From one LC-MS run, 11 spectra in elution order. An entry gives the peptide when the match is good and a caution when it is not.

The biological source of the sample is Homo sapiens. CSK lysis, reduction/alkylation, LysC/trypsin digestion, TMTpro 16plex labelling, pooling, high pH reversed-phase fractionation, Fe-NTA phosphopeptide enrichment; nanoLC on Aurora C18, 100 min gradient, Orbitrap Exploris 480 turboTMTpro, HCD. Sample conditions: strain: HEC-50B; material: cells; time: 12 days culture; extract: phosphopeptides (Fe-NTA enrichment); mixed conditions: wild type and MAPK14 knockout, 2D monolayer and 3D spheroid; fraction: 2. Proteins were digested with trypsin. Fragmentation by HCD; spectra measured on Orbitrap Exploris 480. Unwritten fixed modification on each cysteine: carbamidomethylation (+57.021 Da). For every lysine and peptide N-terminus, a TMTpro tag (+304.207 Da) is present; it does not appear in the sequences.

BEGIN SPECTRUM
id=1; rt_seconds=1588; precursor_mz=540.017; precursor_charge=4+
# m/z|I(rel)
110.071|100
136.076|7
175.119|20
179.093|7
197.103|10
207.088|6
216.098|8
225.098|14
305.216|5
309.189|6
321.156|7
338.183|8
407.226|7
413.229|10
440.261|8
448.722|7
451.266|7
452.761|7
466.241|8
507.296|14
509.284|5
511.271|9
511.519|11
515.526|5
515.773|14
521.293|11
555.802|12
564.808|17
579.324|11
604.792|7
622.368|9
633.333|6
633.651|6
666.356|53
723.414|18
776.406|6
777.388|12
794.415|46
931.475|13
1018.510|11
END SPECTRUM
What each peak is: y1 = 175.119, y2 = 338.183, y3 = 451.266, y4 = 579.324, y5 = 666.356, y6 = 794.415, y7 = 931.475, y7++ = 466.241, y8 = 1018.510, y2-NH3 = 321.156, y6-H2O = 776.406, y6-NH3 = 777.388, b3-H3PO4++ = 309.189, b6-H3PO4++ = 452.761, b7-H3PO4++ = 521.293, b8-H3PO4++ = 564.808, b8-H2O++ = 604.792, b9-H3PO4++ = 633.333, parent-H3PO4++++ = 515.526, internal SH-CO = 197.103, internal SH-H2O = 207.088, internal QS = 216.098, internal SH = 225.098, imm. H = 110.071, imm. Y = 136.076, tag ion = 305.216
Proposed peptide: RS(+79.97)SLSSHSHQSQIYR
Est. probability: 0.45
Other candidates: RSS(+79.97)LSSHSHQSQIYR, probability 0.35; RSSLSS(+79.97)HSHQSQIYR, probability 0.05; RSSLS(+79.97)SHSHQSQIYR, probability 0.05
Measured neutral mass: 2156.039 Da

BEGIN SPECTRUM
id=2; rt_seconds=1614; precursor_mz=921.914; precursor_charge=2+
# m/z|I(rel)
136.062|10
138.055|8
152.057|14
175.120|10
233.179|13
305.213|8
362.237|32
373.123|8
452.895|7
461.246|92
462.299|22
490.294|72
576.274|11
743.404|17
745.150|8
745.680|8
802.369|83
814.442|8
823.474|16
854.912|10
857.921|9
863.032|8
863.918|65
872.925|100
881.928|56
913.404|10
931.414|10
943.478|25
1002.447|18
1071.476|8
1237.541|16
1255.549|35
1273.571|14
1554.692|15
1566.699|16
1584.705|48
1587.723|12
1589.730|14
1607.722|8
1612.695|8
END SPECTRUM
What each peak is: y1 = 175.120, y5 = 461.246, y6 = 576.274, y8 = 802.369, y9 = 931.414, y10 = 1002.447, b1 = 362.237, b2 = 490.294, y11-H3PO4 = 1071.476, y13-H3PO4 = 1255.549, b5-H3PO4 = 743.404, b6-H3PO4 = 814.442, b7-H3PO4 = 943.478, a2 = 462.299, parent-H3PO4++ = 872.925, parent-NH3++ = 913.404, tag ion = 305.213
Proposed peptide: GQPSS(+79.97)AEPEDAAGSR
Est. probability: 0.85
Other candidates: GQPS(+79.97)SAEPEDAAGSR, probability 0.15
PTMs: phosphorylation on S5
Measured neutral mass: 1841.813 Da

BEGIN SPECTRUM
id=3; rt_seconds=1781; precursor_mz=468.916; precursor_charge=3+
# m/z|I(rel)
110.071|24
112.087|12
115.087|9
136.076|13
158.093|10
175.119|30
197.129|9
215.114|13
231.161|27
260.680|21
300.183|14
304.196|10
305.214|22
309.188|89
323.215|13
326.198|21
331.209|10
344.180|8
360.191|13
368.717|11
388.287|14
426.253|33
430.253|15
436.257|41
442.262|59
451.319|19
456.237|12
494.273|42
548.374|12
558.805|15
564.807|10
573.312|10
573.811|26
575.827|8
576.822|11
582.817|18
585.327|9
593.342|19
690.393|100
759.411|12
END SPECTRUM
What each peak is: y1 = 175.119, y3 = 331.209, y4 = 494.273, y5 = 593.342, y6 = 690.393, b1++ = 231.161, b5++ = 456.237, y1-NH3 = 158.093, y2-NH3 = 215.114, y7-H3PO4 = 759.411, b3-H3PO4++ = 309.188, parent-H3PO4+++ = 436.257, internal PV = 197.129, internal PVY = 360.191, imm. R-NH3 = 112.087, imm. Y = 136.076, tag ion = 305.214
Proposed peptide: RSS(+79.97)PVYVGR
Est. probability: 0.90
Other candidates: RS(+79.97)SPVYVGR, probability 0.05
PTMs: phosphorylation on S3
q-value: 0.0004
Measured neutral mass: 1403.726 Da

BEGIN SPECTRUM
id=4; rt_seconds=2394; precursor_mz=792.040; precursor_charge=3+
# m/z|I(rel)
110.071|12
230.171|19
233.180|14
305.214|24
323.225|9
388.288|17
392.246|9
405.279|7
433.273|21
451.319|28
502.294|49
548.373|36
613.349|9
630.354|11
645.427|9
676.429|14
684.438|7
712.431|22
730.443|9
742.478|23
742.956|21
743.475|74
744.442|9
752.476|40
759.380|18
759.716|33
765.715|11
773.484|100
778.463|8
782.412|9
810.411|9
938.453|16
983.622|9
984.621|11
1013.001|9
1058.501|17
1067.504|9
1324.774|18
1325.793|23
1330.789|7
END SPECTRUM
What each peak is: y1 = 451.319, y4 = 778.463, b1 = 392.246, parent-H3PO4+++ = 759.380, tag ion = 305.214, parent-H3PO4+++ iso1 = 759.716
Proposed peptide: SS(+79.97)CSFETCPRPTEK
Est. probability: 0.40
Other candidates: SSCS(+79.97)FETCPRPTEK, probability 0.15; another sequence or form, probability 0.45
Measured neutral mass: 2373.098 Da

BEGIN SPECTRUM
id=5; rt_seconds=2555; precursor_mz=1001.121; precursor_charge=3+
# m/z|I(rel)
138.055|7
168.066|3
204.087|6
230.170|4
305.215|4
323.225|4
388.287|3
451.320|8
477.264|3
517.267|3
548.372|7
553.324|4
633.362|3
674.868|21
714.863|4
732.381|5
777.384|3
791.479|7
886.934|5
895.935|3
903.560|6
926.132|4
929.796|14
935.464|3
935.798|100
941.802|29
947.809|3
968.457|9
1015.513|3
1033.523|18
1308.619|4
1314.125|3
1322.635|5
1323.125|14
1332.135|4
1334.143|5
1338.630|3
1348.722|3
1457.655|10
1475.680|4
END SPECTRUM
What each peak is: y1 = 451.320, y4 = 791.479, y7++ = 553.324, y10 = 1348.722, y10++ = 674.868, y11++ = 732.381, b2 = 477.264, b3 = 633.362, b7 = 1033.523, b7++ = 517.267, b7-H2O = 1015.513, parent-H3PO4+++ = 968.457, tag ion = 305.215
Proposed peptide: GDRGEVDS(+79.97)NGS(+79.97)DGGEASRGPWK
Est. probability: 0.90
PTMs: phosphorylation on S8 and phosphorylation on S11
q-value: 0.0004
Measured neutral mass: 3000.341 Da

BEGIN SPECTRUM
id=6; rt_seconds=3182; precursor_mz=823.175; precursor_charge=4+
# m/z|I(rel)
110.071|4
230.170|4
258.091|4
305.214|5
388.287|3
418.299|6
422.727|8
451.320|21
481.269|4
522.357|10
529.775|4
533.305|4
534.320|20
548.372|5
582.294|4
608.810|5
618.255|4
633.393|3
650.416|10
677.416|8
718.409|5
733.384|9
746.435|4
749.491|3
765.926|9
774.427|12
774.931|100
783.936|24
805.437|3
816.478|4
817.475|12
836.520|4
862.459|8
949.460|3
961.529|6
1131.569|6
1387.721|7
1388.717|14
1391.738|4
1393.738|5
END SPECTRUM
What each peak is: y1 = 451.320, y2 = 522.357, y3 = 650.416, y4 = 749.491, y5 = 836.520, b2 = 534.320, b4 = 718.409, b5 = 805.437, b6 = 862.459, b7 = 961.529, y3-NH3 = 633.393, y26-H3PO4++ = 1393.738, tag ion = 305.214
Proposed peptide: TQPSSGVDSAVGTLPATS(+79.97)PQSTSVQAK
Est. probability: 0.35
Other candidates: TQPSSGVDS(+79.97)AVGTLPATSPQSTSVQAK, probability 0.30; TQPSSGVDSAVGTLPATSPQS(+79.97)TSVQAK, probability 0.10; TQPSSGVDSAVGT(+79.97)LPATSPQSTSVQAK, probability 0.05; another sequence or form, probability 0.20
Measured neutral mass: 3288.671 Da

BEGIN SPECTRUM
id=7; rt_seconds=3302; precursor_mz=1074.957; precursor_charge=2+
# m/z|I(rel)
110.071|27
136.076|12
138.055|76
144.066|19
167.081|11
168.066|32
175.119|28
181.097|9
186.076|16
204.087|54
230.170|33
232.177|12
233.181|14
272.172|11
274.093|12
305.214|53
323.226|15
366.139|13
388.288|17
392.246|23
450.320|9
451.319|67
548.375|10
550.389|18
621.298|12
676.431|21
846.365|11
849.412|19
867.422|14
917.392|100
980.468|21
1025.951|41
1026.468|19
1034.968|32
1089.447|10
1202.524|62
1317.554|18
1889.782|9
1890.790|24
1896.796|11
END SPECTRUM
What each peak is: y1 = 175.119, y7 = 846.365, y8 = 917.392, y10 = 1089.447, y11 = 1202.524, y12 = 1317.554, b1 = 392.246, b3-H3PO4 = 621.298, b5-H3PO4 = 849.412, imm. Y = 136.076, tag ion = 305.214
Proposed peptide: SCS(+79.97)LDLGDAGCYGYAR
Est. probability: 0.95
PTMs: phosphorylation on S3
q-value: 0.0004
Measured neutral mass: 2147.899 Da

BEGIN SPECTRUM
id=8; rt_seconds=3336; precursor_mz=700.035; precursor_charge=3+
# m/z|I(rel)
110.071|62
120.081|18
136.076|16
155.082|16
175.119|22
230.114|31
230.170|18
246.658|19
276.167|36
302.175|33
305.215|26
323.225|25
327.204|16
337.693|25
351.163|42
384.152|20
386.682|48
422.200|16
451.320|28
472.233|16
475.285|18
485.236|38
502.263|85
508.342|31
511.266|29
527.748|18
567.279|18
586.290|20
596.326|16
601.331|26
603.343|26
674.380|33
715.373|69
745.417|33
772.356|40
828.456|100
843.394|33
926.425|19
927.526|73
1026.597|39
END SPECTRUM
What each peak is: y1 = 175.119, y2 = 276.167, y4 = 502.263, y5 = 601.331, y6 = 715.373, y7 = 828.456, y8 = 927.526, y9 = 1026.597, b4 = 772.356, b5 = 843.394, y4-NH3 = 485.236, b2-H3PO4 = 475.285, b3-H3PO4 = 603.343, b4-H3PO4 = 674.380, b5-H3PO4 = 745.417, b6-H2O = 926.425, internal TQ = 230.114, internal QVV = 327.204, tag ion = 305.215
Proposed peptide: S(+79.97)TQAATQVVLNVPETR
Est. probability: 0.70
Other candidates: ST(+79.97)QAATQVVLNVPETR, probability 0.30
Measured neutral mass: 2097.083 Da

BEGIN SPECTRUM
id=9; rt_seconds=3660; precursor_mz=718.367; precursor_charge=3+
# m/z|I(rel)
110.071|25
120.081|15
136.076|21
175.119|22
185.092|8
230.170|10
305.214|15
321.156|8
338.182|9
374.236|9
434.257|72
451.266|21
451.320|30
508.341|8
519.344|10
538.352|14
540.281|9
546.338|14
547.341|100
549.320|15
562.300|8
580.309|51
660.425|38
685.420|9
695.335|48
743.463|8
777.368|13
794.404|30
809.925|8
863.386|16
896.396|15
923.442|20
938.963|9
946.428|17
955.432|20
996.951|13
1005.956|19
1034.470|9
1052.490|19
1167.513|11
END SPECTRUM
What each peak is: y1 = 451.320, y2 = 538.352, y3 = 685.420, y7++ = 549.320, imm. F = 120.081, tag ion = 305.214
Proposed peptide: S(+79.97)PGNTSQPPAFFSK
Est. probability: 0.65
Other candidates: SPGNT(+79.97)SQPPAFFSK, probability 0.15; SPGNTS(+79.97)QPPAFFSK, probability 0.10
Measured neutral mass: 2152.079 Da

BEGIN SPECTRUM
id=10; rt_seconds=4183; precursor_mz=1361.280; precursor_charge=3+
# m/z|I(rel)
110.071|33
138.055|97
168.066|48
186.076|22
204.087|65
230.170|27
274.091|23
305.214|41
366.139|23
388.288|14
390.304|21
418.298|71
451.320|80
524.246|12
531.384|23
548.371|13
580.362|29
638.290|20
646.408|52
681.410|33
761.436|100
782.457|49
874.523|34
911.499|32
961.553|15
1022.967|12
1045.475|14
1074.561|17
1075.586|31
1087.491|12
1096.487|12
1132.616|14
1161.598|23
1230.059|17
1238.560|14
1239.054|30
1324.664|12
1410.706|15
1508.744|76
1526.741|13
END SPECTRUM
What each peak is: y1 = 451.320, y2 = 580.362, y3 = 681.410, y4 = 782.457, y5 = 911.499, y6 = 1074.561, y7 = 1161.598, y8 = 1324.664, y10 = 1508.744, b1 = 418.298, b2 = 531.384, b3 = 646.408, b4 = 761.436, b5 = 874.523, b6 = 961.553, b7 = 1075.586, b8 = 1132.616, b10 = 1410.706, y20-H3PO4++ = 1230.059, b17-H3PO4++ = 1045.475, b21-H3PO4++ = 1238.560, a1 = 390.304, imm. H = 110.071, tag ion = 305.214, b21-H3PO4++ iso1 = 1239.054
Proposed peptide: LLDDISNGYDDS(+79.97)EDGGHTLGDPSYSYETTEK
Est. probability: 0.65
Other candidates: LLDDISNGYDDSEDGGHT(+79.97)LGDPSYSYETTEK, probability 0.30
Measured neutral mass: 4080.818 Da

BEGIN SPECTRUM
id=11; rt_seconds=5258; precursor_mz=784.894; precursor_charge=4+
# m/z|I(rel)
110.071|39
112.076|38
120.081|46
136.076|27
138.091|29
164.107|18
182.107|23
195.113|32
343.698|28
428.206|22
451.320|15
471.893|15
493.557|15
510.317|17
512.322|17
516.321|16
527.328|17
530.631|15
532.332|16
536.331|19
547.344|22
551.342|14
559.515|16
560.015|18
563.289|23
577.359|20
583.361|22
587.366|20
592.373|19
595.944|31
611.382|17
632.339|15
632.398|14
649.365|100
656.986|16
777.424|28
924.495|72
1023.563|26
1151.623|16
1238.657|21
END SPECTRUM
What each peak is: y5 = 649.365, y6 = 777.424, y7 = 924.495, y8 = 1023.563, y9 = 1151.623, y10 = 1238.657, b9+++ = 471.893, b13+++ = 595.944, y5-NH3 = 632.339, b5-H3PO4++ = 428.206, imm. H = 110.071, imm. F = 120.081, imm. Y = 136.076
Proposed peptide: RSS(+79.97)S(+79.97)APLIHGLSDLSQVFQPYTLR
Est. probability: 0.30
Other candidates: RS(+79.97)SS(+79.97)APLIHGLSDLSQVFQPYTLR, probability 0.30; RS(+79.97)S(+79.97)SAPLIHGLSDLSQVFQPYTLR, probability 0.25; another sequence or form, probability 0.15
Measured neutral mass: 3135.547 Da